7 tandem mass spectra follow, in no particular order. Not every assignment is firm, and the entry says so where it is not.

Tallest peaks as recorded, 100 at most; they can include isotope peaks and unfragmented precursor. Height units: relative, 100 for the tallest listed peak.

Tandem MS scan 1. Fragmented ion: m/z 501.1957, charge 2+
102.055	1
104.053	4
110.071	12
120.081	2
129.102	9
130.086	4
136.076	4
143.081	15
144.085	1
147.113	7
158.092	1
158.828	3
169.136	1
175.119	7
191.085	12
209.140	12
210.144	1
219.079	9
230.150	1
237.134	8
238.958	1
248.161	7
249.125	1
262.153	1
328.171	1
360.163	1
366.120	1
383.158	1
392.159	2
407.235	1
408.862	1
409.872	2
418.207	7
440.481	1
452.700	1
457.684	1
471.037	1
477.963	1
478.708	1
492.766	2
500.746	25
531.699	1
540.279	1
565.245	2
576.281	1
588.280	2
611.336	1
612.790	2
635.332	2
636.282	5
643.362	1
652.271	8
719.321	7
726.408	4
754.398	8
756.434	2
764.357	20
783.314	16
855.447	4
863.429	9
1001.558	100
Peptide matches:
1) SMMSM[+15.9949]GADR | 70%
2) SMM[+15.9949]SMGADR | 25%
Same sequence; the site is what is uncertain.
Species: Homo sapiens
Fragment assignments, taking the likeliest candidate: 104.053 imm. M, 158.092 y1-NH3+, 175.119 y1+, 191.085 a2+, 219.079 b2+, 360.163 y7-CH4SO++, 383.158 y7-H2O++, 392.159 y7++, 418.207 y4+, 457.684 y8++, 565.245 y5+, 652.271 y6+, 783.314 y7+

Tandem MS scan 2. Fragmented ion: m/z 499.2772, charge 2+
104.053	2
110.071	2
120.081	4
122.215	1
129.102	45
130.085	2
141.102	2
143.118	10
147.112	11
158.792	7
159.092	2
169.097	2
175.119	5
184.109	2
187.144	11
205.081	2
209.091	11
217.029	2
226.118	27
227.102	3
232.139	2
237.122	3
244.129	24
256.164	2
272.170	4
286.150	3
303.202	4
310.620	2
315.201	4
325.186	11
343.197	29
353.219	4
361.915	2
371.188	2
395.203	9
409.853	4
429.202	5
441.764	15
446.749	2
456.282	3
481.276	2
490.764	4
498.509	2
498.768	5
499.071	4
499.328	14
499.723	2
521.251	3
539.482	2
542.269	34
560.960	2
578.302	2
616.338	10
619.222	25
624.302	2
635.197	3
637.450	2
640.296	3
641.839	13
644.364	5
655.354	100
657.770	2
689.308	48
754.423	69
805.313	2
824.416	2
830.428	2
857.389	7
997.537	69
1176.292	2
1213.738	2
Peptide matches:
1) DKVLFYGR | 99%
PTMs: none
Species: Homo sapiens
Fragment assignments: 120.081 imm. F, 175.119 y1+, 226.118 b2-H2O+, 227.102 b2-NH3+, 232.139 y2+, 244.129 b2+, 315.201 a3+, 325.186 b3-H2O+, 343.197 b3+, 395.203 y3+, 441.764 y7++, 456.282 b4+, 490.764 precursor-NH3++, 542.269 y4+, 655.354 y5+, 754.423 y6+

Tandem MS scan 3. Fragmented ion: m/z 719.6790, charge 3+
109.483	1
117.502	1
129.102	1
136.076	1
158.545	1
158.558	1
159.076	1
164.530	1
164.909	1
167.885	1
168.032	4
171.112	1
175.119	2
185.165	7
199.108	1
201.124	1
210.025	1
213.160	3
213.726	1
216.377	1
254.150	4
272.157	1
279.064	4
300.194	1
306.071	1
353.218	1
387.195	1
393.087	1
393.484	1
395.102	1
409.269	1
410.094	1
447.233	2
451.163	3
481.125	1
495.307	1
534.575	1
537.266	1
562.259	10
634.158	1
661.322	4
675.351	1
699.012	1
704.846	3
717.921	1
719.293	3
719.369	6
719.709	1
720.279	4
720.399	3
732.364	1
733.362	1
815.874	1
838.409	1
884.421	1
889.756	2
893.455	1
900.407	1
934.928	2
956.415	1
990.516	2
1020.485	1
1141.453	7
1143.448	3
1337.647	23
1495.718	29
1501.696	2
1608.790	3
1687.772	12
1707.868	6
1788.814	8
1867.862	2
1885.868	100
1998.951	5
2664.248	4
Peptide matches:
1) ASWRAC[+57.0215]C[+57.0215]PPASPAAPHAPPR | 60%
2) none of these | 40%
Fragment assignments: 159.076 b2+, 175.119 y1+, 704.846 y14-NH3++, 934.928 b18-NH3++, 1788.814 b17+, 1867.862 b18-H2O+, 1885.868 b18+, 1998.951 y18+

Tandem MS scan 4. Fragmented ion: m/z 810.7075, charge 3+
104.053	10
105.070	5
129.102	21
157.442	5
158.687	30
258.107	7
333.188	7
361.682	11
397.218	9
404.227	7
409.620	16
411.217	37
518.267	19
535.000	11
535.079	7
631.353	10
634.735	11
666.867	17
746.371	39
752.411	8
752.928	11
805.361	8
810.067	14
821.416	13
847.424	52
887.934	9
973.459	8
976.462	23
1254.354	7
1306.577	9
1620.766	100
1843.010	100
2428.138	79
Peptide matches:
1) ENGPEEVKPVDEMETDLNATGR | 90%
PTMs: none
Species: Homo sapiens
Fragment assignments: 104.053 imm. M, 333.188 y3+, 404.227 y4+, 518.267 y5+, 631.353 y6+, 746.371 y7+, 847.424 y8+, 887.934 y16++, 976.462 y9+, 1306.577 b12-NH3+

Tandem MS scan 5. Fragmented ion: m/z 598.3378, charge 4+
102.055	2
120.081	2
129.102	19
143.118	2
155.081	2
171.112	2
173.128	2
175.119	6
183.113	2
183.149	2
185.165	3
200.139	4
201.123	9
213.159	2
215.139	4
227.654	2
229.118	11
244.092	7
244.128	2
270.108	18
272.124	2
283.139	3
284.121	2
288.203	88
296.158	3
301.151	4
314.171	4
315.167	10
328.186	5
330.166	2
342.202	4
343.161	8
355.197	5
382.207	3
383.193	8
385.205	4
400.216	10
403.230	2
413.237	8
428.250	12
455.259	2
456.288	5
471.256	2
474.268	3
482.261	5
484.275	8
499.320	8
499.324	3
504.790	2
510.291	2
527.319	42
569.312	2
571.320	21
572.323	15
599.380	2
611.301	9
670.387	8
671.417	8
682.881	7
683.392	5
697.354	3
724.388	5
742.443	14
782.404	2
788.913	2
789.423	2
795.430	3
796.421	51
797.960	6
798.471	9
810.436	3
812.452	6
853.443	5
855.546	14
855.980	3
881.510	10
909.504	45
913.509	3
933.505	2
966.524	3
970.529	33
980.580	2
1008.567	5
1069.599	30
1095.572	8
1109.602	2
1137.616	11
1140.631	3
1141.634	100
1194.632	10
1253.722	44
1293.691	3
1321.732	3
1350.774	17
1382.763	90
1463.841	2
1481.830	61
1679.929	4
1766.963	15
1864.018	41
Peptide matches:
1) AKDIVPGDIVEIAVGDKVPADIR | 99%
PTMs: none
Species: Homo sapiens
Fragment assignments: 102.055 imm. E, 143.118 AV-CO internal, 155.081 PG internal, 171.112 AV internal, 175.119 y1+, 183.113 b2-NH3+, 185.165 IV-CO internal, 200.139 b2+, 201.123 DI-CO internal, 213.159 IV internal, 229.118 DI internal, 244.128 KD internal, 270.108 PGD internal, 272.124 VGD internal, 288.203 y2+, 296.158 EIA-H2O internal, 301.151 GDK internal, 314.171 EIA internal, 315.167 b3+, 328.186 DIV internal, 342.202 IVE internal, 343.161 AVGD internal, 383.193 PGDI internal, 385.205 GDIV internal, 400.216 VGDK internal, 403.230 y3+, 413.237 VEIA internal, 428.250 b4+, 455.259 b9++, 474.268 y4+, 482.261 PGDIV internal, 499.324 a5+, 504.790 b10++, 510.291 b5-NH3+, 527.319 b5+, 569.312 b11++, 571.320 y5+, 572.323 y5+ M+1, 611.301 PGDIVE internal, 670.387 y6+, 682.881 y13-H2O++, 796.421 b8+, 797.960 y15++, 881.510 a9+, 909.504 b9+, 913.509 y8+, 970.529 y9+, 980.580 a10+, 1008.567 b10+, 1069.599 y10+, 1137.616 b11+, 1140.631 y11+, 1253.722 y12+, 1321.732 b13+, 1382.763 y13+, 1481.830 y14+, 1766.963 y17+, 1864.018 y18+

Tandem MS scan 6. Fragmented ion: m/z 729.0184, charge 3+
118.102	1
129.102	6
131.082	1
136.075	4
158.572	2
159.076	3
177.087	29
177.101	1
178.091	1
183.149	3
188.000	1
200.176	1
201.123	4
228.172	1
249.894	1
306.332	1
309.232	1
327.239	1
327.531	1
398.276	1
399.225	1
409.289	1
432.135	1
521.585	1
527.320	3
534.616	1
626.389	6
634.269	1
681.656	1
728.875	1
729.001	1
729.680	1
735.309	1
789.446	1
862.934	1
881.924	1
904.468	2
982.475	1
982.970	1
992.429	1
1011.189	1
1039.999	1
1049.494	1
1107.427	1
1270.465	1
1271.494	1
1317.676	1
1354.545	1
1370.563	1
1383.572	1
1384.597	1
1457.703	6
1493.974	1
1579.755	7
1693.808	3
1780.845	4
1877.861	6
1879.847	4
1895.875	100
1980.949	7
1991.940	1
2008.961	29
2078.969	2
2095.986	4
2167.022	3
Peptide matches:
1) KVVAEVYDQERFDNSDLSA | 99%
PTMs: none
Species: Homo sapiens
Fragment assignments: 136.075 imm. Y, 159.076 y2-H2O+, 177.087 y2+, 178.091 y2+ M+1, 200.176 a2+, 201.123 LS internal, 228.172 b2+, 309.232 b3-H2O+, 327.239 b3+, 398.276 b4+, 399.225 VVAE internal, 432.135 DNSD internal, 527.320 b5+, 626.389 b6+, 789.446 b7+, 881.924 b15-H2O++, 904.468 b8+, 1039.999 b18-NH3++, 1317.676 b11+, 1579.755 b13+, 1693.808 b14+, 1780.845 b15+, 1877.861 b16-H2O+, 1895.875 b16+, 1991.940 b17-NH3+, 2008.961 b17+, 2078.969 b18-NH3+, 2095.986 b18+

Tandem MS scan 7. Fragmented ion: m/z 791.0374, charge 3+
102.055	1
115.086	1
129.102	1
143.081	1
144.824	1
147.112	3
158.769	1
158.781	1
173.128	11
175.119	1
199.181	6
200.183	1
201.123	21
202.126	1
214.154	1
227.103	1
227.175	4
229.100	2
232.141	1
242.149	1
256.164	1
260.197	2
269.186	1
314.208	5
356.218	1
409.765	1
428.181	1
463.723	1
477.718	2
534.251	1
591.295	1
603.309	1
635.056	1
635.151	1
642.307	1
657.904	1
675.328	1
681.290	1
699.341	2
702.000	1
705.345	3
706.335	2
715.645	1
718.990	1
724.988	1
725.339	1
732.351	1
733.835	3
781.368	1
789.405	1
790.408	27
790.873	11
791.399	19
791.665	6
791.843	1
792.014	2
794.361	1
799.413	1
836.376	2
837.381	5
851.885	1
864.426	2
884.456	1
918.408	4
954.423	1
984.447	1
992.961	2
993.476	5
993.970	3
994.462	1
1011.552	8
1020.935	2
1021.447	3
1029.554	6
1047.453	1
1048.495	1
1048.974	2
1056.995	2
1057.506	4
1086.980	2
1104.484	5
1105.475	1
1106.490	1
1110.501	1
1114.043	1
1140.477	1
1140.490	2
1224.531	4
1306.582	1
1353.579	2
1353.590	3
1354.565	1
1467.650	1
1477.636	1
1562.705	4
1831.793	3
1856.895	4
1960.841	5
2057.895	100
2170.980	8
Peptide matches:
1) SLLPEEDRNNVGEGEEEELGR | 90%
PTMs: none
Species: Homo sapiens
Fragment assignments: 102.055 imm. E, 173.128 a2+, 175.119 y1+, 199.181 LL-CO internal, 200.183 LL-CO internal M+1, 201.123 b2+, 202.126 b2+ M+1, 227.103 PE internal, 227.175 LL internal, 232.141 y2+, 314.208 b3+, 603.309 y5+, 732.351 y6+, 794.361 y14++, 851.885 y15++, 918.408 y8+, 1020.935 y18-NH3++, 1047.453 y9+, 1104.484 y10+, 1831.793 y16+, 1960.841 y17+, 2057.895 y18+, 2170.980 y19+

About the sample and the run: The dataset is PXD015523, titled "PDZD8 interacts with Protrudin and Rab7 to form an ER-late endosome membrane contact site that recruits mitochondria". Source organism: Homo sapiens. The study identifies interaction partners of the ER protein PDZD8 and of Protrudin (ZFYVE27) to characterise an ER–late endosome membrane contact site. Endogenous proteins were immunoprecipitated from crosslinked HCT116 cells with anti-PDZD8 or anti-Protrudin antibodies, or without antibody as control, in three biological replicates each, and analysed by label-free mass spectrometry. Digest: trypsin. MS instrument: Q Exactive Plus. Multiply charged fragments may be listed at their singly charged m/z, since the data were charge-deconvoluted.